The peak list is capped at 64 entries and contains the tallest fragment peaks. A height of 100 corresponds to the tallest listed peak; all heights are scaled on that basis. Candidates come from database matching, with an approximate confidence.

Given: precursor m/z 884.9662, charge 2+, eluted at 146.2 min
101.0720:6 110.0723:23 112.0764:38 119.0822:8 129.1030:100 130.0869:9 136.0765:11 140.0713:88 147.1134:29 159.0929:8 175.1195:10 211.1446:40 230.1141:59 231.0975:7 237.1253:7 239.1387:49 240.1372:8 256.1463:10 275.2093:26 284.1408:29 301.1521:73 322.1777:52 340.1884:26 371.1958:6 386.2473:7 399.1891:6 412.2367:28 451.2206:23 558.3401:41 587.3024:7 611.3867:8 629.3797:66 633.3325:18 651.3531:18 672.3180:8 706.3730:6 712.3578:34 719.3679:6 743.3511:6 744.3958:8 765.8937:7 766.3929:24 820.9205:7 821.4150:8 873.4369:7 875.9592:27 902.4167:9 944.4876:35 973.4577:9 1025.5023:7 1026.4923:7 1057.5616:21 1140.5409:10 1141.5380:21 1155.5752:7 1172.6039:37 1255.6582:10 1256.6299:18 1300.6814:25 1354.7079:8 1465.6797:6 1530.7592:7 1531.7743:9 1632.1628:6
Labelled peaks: 147.1134 y1, 275.2093 y2, 558.3401 y4, 629.3797 y5, 744.3958 y6, 873.4369 y7, 944.4876 y8, 1057.5616 y9, 1172.6039 y10, 1300.6814 y11, 1530.7592 y13, 765.8937 y13^2, 140.0713 b1, 239.1387 b2, 340.1884 b3, 712.3578 b6, 1025.5023 b9, 1140.5409 b10, 129.1030 y1-H2O, 130.0869 y1-NH3, 1155.5752 y10-NH3, 706.3730 y12-H2O^2, 322.1777 b3-H2O, 451.2206 b4-H2O, 112.0764 a1, 211.1446 a2, 875.9592 p-H2O^2, 231.0975 internal-TE, 256.1463 internal-PW-CO, 284.1408 internal-PW, 412.2367 internal-PWK, 159.0929 imm(W), 1531.7743 y13 iso1
Ranked matches:
  (+42.01)-PVTEKDLAEDAPWKK, 99%
Mods: acetylation on the N-terminus; Bond coverage: 13 of 14

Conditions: The sample material stems from Homo sapiens. The sample: material: cell line; strain: OVCA433. The peptides come from proteins digested with trypsin. Fragmentation = HCD.